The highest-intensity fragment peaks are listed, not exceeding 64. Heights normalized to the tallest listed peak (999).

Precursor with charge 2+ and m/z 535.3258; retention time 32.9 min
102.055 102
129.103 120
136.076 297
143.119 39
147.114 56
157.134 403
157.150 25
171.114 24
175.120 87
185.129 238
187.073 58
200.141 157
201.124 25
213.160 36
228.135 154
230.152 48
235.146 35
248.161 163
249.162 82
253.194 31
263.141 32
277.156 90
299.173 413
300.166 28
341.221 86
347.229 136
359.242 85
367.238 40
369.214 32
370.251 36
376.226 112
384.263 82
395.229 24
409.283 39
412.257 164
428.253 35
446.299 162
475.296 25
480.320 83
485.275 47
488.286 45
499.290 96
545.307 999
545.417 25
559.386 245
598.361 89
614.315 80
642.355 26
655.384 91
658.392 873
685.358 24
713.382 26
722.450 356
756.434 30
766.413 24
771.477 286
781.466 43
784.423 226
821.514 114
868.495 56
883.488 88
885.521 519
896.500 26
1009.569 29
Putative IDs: {"ALNLLGELAR": "very high, 99%"}
Modified residues: none; Error: +7.4 ppm; Intensity explained: 58%; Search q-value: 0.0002; Protein match: Methionine biosynthesis MetW (DEACI_0197, A0A8S0WVG6); Species: Acididesulfobacillus acetoxydans; Stretches of unproven order: A1-L2, L8-A9
Ion assignments: 102.06: Imm-E | 157.13: a2 | 175.12: y1 | 185.13: b2 | 187.07: int GE | 200.14: int LN-CO | 228.14: int LN | 299.17: b3 | 341.22: int LNL | 359.24: y3 | 384.26: a4 | 395.23: b4-NH3 | 412.26: b4 | 488.29: y4 | 545.31: y5 | 658.39: y6 | 771.48: y7 | 868.50: y8-NH3 | 885.52: y8
Likely co-fragmented peptide: GLKAEVGEVYLVVTK (3+), giving 147.11: y1 | 171.11: b2 | 248.16: y2 | 347.23: y3 | 446.30: y4 | 499.29: b5 | 559.39: y5 | 598.36: b6 | 655.38: b7 | 722.45: y6 | 784.42: b8 | 821.51: y7 | 883.49: b9

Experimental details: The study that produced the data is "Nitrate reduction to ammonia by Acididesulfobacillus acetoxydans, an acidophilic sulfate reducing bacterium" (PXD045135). Sample from Acididesulfobacillus acetoxydans. Experimental condition: strain: DSM 29876; material: cells; medium: anoxic basal medium with glycerol and yeast extract; time: mid-exponential phase; treatment: nitrate as electron acceptor (20 mM nitrate). Protease used: trypsin. For these measurements the instrument was Orbitrap Exploris 480 and fragmentation was done by HCD.